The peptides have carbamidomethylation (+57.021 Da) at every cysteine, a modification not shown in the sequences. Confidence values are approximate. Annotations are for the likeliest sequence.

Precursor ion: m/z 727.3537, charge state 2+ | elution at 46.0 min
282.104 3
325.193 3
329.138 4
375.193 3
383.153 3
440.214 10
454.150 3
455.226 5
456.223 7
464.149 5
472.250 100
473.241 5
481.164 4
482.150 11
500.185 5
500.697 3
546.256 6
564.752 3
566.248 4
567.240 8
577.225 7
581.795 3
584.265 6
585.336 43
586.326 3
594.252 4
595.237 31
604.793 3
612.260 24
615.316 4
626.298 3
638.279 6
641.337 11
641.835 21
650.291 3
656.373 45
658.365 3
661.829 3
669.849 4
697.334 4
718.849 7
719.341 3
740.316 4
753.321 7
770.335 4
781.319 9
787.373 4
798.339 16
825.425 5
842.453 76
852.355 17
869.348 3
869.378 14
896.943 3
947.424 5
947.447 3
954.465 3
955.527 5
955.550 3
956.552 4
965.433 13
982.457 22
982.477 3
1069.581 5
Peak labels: y3 375.193, y4 472.250, y5 585.336, y6 656.373, y7 842.453, y8 955.527, y9 1069.581, y11^2 641.337, y12^2 669.849, b6 612.260, b7 798.339, b8 869.378, b9 982.457, y4-NH3 455.226, y7-NH3 825.425, b5-H2O 481.164, b5-NH3 482.150, b6-H2O 594.252, b6-NH3 595.237, b7-NH3 781.319, b8-NH3 852.355, b9-NH3 965.433, a6 584.265, a9 954.465, precursor-NH3^2 718.849, int. PDNL 440.214, int. PDNLWA 697.334
Peptide matches:
1) DGPDNLWALPNNK - 99%
Elemental formula: C64H96N18O21
Theoretical neutral mass: 1452.6997 Da
Precursor mass error: -4.7 ppm
Explained intensity: 75%
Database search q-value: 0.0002
Neutral mass: 1452.693 Da
Stretches of unproven order: P3-D4, N11-K13

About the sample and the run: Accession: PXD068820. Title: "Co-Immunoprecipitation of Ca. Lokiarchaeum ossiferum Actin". In terms of species, the sample is from Candidatus Lokiarchaeum ossiferum. Mild formaldehyde crosslinking, detergent lysis, anti-Lokiactin or IgG magnetic-bead IP; on-bead LysC/trypsin digestion, C18 StageTips; nanoLC (Aurora C18, 60 min gradient) on timsTOF HT in DDA-PASEF mode; FragPipe label-free quantification. Recorded for this sample: material: formaldehyde-crosslinked cell lysate; treatment: IgG beads (control); extract: immunoprecipitation, on-bead digest. Digestion of the proteins employed trypsin. For these measurements the instrument was timsTOF HT.